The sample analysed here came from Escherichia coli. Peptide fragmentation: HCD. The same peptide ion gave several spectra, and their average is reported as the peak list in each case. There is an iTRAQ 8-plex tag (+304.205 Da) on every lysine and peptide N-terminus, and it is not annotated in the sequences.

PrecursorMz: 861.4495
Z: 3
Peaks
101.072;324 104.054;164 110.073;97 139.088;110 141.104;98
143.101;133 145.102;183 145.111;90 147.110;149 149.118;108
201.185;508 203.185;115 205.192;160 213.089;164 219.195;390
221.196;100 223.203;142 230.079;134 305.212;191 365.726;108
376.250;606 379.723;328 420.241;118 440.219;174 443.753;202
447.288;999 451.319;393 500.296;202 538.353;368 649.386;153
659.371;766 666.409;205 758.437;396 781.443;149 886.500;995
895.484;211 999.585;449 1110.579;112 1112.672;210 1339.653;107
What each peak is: 451.319 is y1 | 538.353 is y2 | 666.409 is y3 | 781.443 is y4 | 895.484 is y5 | 1110.579 is y7 | 1339.653 is y9 | 376.250 is b1 | 447.288 is b2 | 659.371 is b4 | 758.437 is b5 | 886.500 is b6 | 999.585 is b7 | 1112.672 is b8 | 649.386 is y3-NH3 | 213.089 is internal-PD | 230.079 is internal-ND | 440.219 is internal-PDVQ | 101.072 is Q immonium | 104.054 is M immonium | 305.212 is intact tag
ID: AAPDVQLLMNDSQNDQSK, 0.99
PTMs: only the fixed ones
Theoretical neutral mass: 2581.3267 Da
Share of listed intensity explained: 69%
Cleavages seen: 14 of 17
Protein match: D-galactose/methyl-galactoside binding periplasmic protein MglB (mglB, P0AEE5)
Organism: Escherichia coli
Order taken from the database: P3-D4, N10-D11, S12-Q13